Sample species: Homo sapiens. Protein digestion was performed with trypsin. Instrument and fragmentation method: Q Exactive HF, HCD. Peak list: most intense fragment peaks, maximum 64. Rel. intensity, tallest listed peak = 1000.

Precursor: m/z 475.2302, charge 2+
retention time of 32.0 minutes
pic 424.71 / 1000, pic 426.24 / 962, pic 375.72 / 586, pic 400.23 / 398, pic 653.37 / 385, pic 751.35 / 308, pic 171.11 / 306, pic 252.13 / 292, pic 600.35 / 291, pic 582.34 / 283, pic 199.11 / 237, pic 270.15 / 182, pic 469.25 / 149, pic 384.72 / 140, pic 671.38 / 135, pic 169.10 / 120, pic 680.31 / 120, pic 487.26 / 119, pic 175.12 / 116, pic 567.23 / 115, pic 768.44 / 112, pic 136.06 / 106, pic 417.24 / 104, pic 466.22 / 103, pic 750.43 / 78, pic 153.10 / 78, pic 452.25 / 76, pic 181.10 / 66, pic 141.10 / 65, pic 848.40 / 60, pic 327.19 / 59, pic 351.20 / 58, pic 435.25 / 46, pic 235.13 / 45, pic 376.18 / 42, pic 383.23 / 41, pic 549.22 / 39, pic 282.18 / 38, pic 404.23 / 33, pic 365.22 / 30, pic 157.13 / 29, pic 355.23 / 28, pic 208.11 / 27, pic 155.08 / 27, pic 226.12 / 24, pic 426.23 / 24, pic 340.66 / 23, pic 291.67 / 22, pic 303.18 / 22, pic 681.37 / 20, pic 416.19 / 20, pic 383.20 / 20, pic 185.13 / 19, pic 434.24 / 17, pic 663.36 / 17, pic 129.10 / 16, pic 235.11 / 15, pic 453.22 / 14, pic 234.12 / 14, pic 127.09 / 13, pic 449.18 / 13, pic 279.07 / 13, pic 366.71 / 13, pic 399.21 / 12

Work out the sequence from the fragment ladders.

With a charge of 2+, the precursor at m/z 475.2302 amounts to 948.446 Da as a neutral molecule.

y series, read from the C-terminus, beginning at water plus a proton (19.018):
y1 175.12: +156.10 = R
y2 303.18: +128.06 = Q
y3 400.23: +97.05 = P
y4 567.23: +167.00 = S(+79.97)
y5 680.31: +113.08 = L/I
y6 751.35: +71.04 = A
y7 848.40: +97.05 = P
Going from the last y ion to the whole peptide (MH+): 101.05 = T

b ions read from the N-terminal end; the starting point is a proton (1.007):
b2 199.11: +198.10 = a gap consistent with P + T
b3 270.15: +71.04 = A
b4 383.23: +113.08 = L/I

The match is the peptide TPALS(+79.97)PQR. Its calculated mass is 948.443 Da. Note that the steps do not separate L from I.

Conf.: 0.99
Peaks accounted for:
- y1, 175.12
- y2, 303.18
- y3, 400.23
- y4, 567.23
- y5, 680.31
- y5++, 340.66
- y6, 751.35
- y6++, 376.18
- y7, 848.40
- y7++, 424.71
- b2, 199.11
- b3, 270.15
- b4, 383.23
- y3-NH3, 383.20
- y4-H3PO4, 469.25
- y4-H2O, 549.22
- y4-H3PO4++, 235.13
- y5-H3PO4, 582.34
- y5-H3PO4++, 291.67
- y6-H3PO4, 653.37
- y6-H3PO4++, 327.19
- y7-H3PO4, 750.43
- y7-H3PO4++, 375.72
- y7-NH3++, 416.19
- b2-H2O, 181.10
- b3-H2O, 252.13
- b4-H2O, 365.22
- b5-H3PO4, 452.25
- a2, 171.11
- a4, 355.23
- prec-H3PO4++, 426.24
- prec-H2O++, 466.22
- internal PA-CO, 141.10
- internal AL-CO, 157.13
- internal PA, 169.10
- internal AL, 185.13
- internal PQ, 226.12
- internal PAL, 282.18
- internal PALS(+79.97), 449.18